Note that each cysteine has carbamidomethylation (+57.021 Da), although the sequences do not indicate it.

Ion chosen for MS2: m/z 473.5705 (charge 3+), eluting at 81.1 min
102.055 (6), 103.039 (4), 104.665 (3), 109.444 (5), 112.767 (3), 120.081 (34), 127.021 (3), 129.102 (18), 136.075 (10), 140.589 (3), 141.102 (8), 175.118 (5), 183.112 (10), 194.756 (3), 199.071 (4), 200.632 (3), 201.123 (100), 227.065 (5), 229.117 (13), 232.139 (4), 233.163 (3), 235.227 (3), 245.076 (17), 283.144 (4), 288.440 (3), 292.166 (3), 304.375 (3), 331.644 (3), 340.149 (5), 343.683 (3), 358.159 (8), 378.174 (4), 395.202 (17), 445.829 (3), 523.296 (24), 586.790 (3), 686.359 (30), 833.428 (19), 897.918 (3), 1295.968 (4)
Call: DLEDLFYKYGR
ID confidence: secure, 99%
Also possible: none in contention
Modified residues: none
From protein: Serine/arginine-rich splicing factor 9 (SRSF9, Q13242)
Location: 29-39
Explained peaks: 102.055 -> imm(E) | 120.081 -> imm(F) | 136.075 -> imm(Y) | 175.118 -> y(1) | 201.123 -> a(2) | 227.065 -> ED-18 internal | 229.117 -> b(2) | 232.139 -> y(2) | 245.076 -> ED internal | 292.166 -> YK internal | 340.149 -> b(3)-18 | 343.683 -> y(5)(2+) | 358.159 -> b(3) | 378.174 -> y(3)-17 | 395.202 -> y(3) | 523.296 -> y(4) | 586.790 -> y(9)-18(2+) | 686.359 -> y(5) | 833.428 -> y(6)

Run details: Derived from Homo sapiens. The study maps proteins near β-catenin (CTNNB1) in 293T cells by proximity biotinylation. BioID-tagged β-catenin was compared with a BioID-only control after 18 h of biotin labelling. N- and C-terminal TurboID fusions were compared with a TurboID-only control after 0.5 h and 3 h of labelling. Peptides were generated by digestion with trypsin. Tandem mass spectra were obtained on LTQ Orbitrap Velos by means of HCD fragmentation.